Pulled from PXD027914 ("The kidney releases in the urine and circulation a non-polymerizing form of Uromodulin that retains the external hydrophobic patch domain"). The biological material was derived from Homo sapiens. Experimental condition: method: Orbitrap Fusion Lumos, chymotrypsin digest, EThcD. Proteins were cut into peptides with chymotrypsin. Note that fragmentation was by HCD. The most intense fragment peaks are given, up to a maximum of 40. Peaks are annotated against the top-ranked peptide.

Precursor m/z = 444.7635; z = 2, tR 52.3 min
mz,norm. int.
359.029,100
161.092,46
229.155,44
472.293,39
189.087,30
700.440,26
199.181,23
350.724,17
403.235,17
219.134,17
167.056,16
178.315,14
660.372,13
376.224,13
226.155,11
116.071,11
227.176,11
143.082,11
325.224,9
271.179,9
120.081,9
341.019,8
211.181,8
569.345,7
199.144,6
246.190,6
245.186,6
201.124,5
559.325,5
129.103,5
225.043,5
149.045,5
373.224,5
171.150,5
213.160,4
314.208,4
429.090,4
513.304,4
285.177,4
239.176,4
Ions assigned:
161.092 a2
229.155 y2
472.293 internal PKVF
189.087 b2
700.440 y6
350.724 y6 2+
660.372 b6
376.224 y3
325.224 internal PKV
120.081 immonium F
569.345 internal PKVFP
513.304 b5
Putative peptide: TSPKVFPL (prob. 35%); or none of these (prob. 65%)
Neutral mass: 887.512 Da